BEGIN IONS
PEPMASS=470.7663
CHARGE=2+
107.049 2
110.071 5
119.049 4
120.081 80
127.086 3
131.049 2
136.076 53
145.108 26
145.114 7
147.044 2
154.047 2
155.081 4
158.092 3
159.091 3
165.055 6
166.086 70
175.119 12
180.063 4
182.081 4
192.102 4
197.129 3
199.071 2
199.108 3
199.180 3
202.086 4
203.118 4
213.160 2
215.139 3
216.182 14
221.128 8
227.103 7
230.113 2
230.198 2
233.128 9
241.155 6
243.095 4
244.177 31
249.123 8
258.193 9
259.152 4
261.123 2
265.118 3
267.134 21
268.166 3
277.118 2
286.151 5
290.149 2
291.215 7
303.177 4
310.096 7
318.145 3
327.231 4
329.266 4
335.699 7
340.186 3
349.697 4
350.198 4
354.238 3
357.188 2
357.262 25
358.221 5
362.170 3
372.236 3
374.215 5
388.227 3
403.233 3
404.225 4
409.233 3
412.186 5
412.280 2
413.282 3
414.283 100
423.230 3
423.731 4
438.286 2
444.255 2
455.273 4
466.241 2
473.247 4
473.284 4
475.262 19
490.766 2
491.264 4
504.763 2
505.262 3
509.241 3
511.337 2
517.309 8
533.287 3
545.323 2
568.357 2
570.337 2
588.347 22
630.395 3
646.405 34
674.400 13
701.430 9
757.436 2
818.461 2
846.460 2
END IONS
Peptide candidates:
1. (+144.10)-VLGPYTF (prob. 98%)
Modifications: an iTRAQ 4-plex tag on the N-terminus; Theoretical neutral mass: 939.5188 Da; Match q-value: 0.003; Peptide ends: one end was not made by the enzyme; Order not fixed by the main ion series: none
Marked peaks:
120.081: immonium F
127.086: internal-GP-CO
136.076: immonium Y
145.108: tag ion
155.081: internal-GP
166.086: y1+
216.182: a1+
233.128: internal-PY-CO
244.177: b1+
249.123: y2-H2O+
261.123: internal-PY
265.118: internal-YT
267.134: y2+
268.166: internal-LGP
318.145: internal-GPY
329.266: a2+
357.262: b2+
362.170: internal-PYT
412.186: y3-H2O+
414.283: b3+
509.241: y4-H2O+
511.337: b4+
646.405: a5+
674.400: b5+
757.436: b6-H2O+

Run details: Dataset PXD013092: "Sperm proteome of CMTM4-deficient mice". Species: Mus musculus. Recorded for this sample: material: sperm; itraq mix: Cmtm4 knockout and wild type. Protein digestion was performed with trypsin. Run on Q Exactive.